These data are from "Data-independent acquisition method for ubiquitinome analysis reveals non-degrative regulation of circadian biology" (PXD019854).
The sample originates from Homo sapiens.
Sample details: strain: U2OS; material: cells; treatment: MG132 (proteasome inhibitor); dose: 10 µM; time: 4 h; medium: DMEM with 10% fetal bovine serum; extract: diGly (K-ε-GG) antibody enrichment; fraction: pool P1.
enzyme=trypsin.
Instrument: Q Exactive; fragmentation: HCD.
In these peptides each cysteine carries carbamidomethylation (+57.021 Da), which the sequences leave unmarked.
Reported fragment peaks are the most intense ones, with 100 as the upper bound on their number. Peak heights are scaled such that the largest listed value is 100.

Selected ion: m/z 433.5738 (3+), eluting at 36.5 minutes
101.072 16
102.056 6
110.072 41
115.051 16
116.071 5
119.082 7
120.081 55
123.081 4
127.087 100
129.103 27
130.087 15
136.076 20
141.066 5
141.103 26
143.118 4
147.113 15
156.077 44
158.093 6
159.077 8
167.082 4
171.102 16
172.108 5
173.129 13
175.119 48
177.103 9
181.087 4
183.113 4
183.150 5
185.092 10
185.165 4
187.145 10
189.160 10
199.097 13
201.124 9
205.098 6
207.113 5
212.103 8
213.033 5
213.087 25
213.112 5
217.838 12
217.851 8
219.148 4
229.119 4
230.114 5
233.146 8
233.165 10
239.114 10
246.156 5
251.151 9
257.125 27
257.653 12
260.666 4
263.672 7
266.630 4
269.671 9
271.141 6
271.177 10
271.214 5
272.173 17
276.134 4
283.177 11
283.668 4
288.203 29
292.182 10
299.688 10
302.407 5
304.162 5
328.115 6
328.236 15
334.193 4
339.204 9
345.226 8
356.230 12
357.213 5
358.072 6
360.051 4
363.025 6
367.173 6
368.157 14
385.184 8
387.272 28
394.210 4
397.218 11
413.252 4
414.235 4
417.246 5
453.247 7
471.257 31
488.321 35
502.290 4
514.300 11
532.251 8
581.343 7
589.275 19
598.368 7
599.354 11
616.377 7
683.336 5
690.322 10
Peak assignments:
* 175.119 = y1
* 288.203 = y2
* 387.272 = y3
* 488.321 = y4
* 616.377 = y5
* 356.230 = b2
* 471.257 = b3
* 683.336 = b5
* 158.093 = y1-NH3
* 271.177 = y2-NH3
* 598.368 = y5-H2O
* 599.354 = y5-NH3
* 299.688 = y5-H2O^2
* 339.204 = b2-NH3
* 453.247 = b3-H2O
* 328.236 = a2
* 328.115 = internal DPD
* 101.072 = imm Q
Peptide call: K[+114.0429]IDPDQTVIR
Probability: 99%
Lower-ranked matches: nothing close
Modifications: a diglycine remnant of ubiquitin on K1; Theoretical neutral mass: 1297.6990 Da; Precursor mass error: +0.4 ppm; Intensity explained: 24%; Cleavages seen: 7 of 9; Protein match: Zinc finger FYVE domain-containing protein 16 (ZFYVE16, Q7Z3T8); Organism: Homo sapiens; Observed mass: 1297.700 Da